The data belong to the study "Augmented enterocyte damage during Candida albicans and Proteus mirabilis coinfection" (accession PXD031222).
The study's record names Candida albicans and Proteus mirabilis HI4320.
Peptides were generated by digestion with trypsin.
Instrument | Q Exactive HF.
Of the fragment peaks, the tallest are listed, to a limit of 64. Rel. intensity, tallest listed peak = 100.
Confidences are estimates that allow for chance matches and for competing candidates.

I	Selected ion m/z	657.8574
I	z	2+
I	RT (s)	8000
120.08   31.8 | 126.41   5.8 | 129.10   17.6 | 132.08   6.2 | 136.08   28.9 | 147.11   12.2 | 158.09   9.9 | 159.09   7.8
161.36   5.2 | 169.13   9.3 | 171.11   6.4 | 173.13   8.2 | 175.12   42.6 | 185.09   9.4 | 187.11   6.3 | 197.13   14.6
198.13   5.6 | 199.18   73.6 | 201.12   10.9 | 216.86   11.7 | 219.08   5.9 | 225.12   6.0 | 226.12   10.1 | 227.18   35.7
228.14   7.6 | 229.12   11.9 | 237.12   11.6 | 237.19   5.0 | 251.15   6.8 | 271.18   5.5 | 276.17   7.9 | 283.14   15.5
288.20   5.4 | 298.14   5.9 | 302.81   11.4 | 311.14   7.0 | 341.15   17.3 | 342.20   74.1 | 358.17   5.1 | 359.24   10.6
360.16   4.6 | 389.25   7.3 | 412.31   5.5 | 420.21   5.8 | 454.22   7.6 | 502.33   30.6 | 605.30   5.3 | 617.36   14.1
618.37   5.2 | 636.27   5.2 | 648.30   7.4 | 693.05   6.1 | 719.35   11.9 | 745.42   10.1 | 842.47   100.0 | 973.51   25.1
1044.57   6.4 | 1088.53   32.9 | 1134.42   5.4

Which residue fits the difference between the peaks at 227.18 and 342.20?
The observed gap, 115.02, agrees with the residue mass of aspartate (D), 115.03.

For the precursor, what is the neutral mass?
Computed: 1313.700 Da. Method: (m/z − 1.00728) × 2.

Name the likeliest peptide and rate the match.
LLDMPQDLLTR - confident

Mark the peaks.
| m/z | ion |
|---|---|
| 175.12 | y1 +R |
| 276.17 | y2 +T |
| 389.25 | y3 +L |
| 502.33 | y4 +L |
| 617.36 | y5 +D |
| 745.42 | y6 +Q |
| 842.47 | y7 +P |
| 973.51 | y8 +M |
| 1088.53 | y9 +D |
| 227.18 | b2 +LL |
| 342.20 | b3 +D |
| 158.09 | y1-17 |
| 199.18 | a2 |
| 201.12 | internal LD-28 |
| 226.12 | internal PQ |
| 229.12 | internal LD |
| 341.15 | internal PQD |